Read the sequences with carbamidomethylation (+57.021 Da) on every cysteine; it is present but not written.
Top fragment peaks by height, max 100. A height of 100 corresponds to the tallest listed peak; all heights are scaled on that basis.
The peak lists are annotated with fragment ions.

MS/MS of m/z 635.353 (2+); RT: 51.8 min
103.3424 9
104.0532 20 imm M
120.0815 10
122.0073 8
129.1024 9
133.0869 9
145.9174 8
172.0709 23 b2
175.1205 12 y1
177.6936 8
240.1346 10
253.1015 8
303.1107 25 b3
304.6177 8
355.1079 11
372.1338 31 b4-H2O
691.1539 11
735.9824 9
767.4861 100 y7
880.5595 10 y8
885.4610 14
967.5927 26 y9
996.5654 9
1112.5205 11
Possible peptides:
1) NGMSIPPALTLR, probability 90%
Mods: none; Chemical formula: C55H96N16O16S; Share of listed intensity explained: 62%; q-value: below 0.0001; Source protein: Putative L-lactate dehydrogenase (lldD, P9WND5); Residues: 202-213; Stretches of unproven order: N1-G2, P6-L11

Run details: The material is from Mycobacterium tuberculosis. Conditions of this sample: material: cells; medium: Middlebrook 7H9 with OADC; extract: whole-cell lysate, in-gel trypsin digest. Peptides were produced with trypsin as the protease. Source instrument: Q Exactive.